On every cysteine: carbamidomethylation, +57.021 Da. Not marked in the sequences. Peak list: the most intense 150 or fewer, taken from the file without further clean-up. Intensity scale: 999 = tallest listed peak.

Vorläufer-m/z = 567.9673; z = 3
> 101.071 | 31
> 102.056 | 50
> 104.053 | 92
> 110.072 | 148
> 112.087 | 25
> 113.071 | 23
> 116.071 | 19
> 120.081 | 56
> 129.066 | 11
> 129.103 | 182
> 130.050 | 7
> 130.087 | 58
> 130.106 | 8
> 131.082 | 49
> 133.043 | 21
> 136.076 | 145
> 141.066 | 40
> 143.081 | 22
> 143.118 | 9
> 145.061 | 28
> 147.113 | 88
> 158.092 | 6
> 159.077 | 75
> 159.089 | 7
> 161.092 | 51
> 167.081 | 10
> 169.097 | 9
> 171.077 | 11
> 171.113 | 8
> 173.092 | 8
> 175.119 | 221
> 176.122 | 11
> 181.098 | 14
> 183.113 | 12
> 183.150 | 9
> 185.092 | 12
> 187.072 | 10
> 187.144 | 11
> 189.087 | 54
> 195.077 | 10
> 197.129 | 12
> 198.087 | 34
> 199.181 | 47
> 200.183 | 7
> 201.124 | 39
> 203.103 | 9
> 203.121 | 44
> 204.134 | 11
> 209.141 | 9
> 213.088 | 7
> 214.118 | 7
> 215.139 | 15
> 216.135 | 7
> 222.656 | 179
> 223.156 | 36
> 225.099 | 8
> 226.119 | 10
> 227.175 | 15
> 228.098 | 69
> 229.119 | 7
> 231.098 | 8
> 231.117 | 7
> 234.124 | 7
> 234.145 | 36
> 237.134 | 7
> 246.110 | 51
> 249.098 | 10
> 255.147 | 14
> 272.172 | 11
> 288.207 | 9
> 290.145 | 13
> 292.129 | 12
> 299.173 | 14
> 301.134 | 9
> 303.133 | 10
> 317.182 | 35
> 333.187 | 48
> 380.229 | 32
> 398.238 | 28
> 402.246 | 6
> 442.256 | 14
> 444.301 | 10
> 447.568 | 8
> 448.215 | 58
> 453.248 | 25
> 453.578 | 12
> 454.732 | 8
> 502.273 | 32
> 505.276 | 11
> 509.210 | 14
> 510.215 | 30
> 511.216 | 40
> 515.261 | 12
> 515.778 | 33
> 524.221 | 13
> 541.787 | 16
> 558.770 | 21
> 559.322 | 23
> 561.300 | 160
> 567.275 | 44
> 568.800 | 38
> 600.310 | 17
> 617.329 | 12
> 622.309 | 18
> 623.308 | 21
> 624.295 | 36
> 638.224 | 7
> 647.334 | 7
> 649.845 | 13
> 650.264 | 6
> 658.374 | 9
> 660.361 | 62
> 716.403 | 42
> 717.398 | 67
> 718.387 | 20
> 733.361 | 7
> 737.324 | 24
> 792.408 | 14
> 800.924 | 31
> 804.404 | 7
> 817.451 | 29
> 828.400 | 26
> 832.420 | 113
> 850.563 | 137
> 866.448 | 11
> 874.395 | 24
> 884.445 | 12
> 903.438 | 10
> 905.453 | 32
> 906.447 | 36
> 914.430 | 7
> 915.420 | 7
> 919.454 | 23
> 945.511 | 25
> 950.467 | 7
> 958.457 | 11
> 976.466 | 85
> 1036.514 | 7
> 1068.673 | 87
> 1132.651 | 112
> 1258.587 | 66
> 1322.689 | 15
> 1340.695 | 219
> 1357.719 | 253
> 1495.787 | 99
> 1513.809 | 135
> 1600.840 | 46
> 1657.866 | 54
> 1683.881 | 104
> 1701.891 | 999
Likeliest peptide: TSGVPSREETVDLRR (high)
Modified residues: none
Chemical formula: C69H120N24O26
Precursor mass error: -0.3 ppm
Intensity explained: 42%
Bonds covered: 7 of 14
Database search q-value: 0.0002
Precursor neutral mass: 1700.880 Da
Annotation:
ion	m/z
parent	1701.89
y11	1357.72
y1	175.12
y11-NH3	1340.70
y3(2+)	222.66
y13	1513.81
y13-H2O	1495.79
b3-H2O	228.10
b12	1258.59
b2	189.09
b3	246.11
a2	161.09
imm. E	102.06
y14	1600.84
y3(2+) M+1	223.16
y6(2+)	380.23
y14(2+)	800.92
imm. R-NH3	112.09
y14-NH3(2+)	792.41
y1 M+1	176.12
b2-H2O	171.08
y13(3+)	505.28
y3	444.30
y1-NH3	158.09

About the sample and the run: The analysed material came from Trypanosoma brucei. Experimental condition: material: cells; time: bloodstream form. Digested with trypsin. The mass spectrometer was Q Exactive. The peak lists were processed by MaxQuant, which moves fragments of known charge to their 1+ m/z.